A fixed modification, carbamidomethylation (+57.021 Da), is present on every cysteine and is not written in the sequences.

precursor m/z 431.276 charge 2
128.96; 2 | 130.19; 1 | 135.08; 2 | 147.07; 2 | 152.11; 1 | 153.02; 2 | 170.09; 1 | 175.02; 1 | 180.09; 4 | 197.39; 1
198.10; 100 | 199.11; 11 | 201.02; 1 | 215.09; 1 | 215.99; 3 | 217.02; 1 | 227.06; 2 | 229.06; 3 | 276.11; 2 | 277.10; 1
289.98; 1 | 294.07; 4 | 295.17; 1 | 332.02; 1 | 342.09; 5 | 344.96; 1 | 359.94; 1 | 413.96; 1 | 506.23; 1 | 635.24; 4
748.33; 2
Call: LIEVLFK
Confidence: 90%
PTMs: none; Formula: C43H72N8O10; Calculated mass: 860.5371 Da; Bonds covered: 3 of 6; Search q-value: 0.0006; Organism: Trichodesmium erythraeum; Neutral mass: 860.537 Da
Fragment annotation:
294.07  y2
635.24  y5
147.07  y1

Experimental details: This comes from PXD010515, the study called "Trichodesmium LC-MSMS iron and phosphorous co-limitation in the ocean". The sample was obtained from Trichodesmium erythraeum IMS101. Recorded for this sample: strain: IMS101. Digestion protease: trypsin. Recorded on Orbitrap Fusion. Expect fragment mass errors of up to 0.5 m/z.